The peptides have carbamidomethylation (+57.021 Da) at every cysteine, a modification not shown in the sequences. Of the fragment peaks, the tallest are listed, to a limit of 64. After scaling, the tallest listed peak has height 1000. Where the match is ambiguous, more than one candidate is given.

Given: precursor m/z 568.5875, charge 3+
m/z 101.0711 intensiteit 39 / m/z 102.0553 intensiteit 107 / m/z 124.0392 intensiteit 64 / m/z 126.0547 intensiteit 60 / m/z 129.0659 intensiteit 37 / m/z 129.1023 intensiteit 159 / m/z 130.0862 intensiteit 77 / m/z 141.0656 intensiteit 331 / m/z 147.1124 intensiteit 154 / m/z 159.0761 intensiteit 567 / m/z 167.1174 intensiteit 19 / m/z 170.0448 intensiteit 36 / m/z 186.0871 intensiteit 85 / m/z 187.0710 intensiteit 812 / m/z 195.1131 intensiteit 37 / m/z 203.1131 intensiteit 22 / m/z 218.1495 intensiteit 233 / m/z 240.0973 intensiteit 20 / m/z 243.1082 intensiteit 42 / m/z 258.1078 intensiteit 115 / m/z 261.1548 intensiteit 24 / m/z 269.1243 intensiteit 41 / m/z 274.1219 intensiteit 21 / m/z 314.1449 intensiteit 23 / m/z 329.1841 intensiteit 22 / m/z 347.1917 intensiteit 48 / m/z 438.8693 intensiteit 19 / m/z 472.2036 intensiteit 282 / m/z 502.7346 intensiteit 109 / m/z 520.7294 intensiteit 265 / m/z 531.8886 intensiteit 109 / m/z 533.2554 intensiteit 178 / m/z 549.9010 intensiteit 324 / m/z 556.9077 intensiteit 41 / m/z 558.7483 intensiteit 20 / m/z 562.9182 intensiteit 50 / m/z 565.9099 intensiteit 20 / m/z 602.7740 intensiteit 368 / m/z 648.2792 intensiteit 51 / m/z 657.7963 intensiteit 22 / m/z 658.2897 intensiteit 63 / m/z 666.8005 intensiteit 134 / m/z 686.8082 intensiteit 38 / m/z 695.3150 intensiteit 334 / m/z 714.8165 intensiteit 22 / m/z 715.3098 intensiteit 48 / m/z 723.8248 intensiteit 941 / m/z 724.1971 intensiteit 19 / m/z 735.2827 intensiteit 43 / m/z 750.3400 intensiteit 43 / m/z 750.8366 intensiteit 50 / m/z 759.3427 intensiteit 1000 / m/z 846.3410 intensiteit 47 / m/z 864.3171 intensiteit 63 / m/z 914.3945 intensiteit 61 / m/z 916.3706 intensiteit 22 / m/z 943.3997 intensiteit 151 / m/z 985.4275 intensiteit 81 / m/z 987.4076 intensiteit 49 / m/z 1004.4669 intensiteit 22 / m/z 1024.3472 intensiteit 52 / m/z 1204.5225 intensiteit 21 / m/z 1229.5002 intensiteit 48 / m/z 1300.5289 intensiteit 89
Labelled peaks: imm Q at 101.0711; imm E at 102.0553; int AG at 129.0659; y1-H2O at 129.1023; y1-NH3 at 130.0862; y1 at 147.1124; a2 at 159.0761; int GQ at 186.0871; b2 at 187.0710; y2 at 218.1495; b3-H2O at 240.0973; int GGQ at 243.1082; b3 at 258.1078; int AGGQ at 314.1449; y3-H2O at 329.1841; y3 at 347.1917; y9++ at 502.7346; y5 at 533.2554; y10-NH3++ at 558.7483; y11++ at 602.7740; y6 at 648.2792; y12-H2O++ at 657.7963; y12-NH3++ at 658.2897; y12++ at 666.8005; y13++ at 695.3150; y14-H2O++ at 714.8165; y14-NH3++ at 715.3098; y14++ at 723.8248; y15-H2O++ at 750.3400; y15-NH3++ at 750.8366; y15++ at 759.3427; y9 at 1004.4669
Peptide: GEAGGQAEAREN(deam)GEEAK
ID confidence: 0.99
Elemental formula: C66H106N22O31
Precursor mass error: +0.7 ppm
Protein match: Cell growth regulator with EF hand domain protein 1 (CGREF1, Q99674)
Location: 274-290
Protein's organism: Homo sapiens
Observed mass: 1702.741 Da
Stretches of unproven order: G1-E2, A7-E8, A9-E11, G13-E14

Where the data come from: In terms of species, the sample is from Homo sapiens. Sample conditions: material: colorectal tissue, microdissected cells (FFPE); clinical group: adenoma. Digestion was done with trypsin. The data were collected using HCD fragmentation.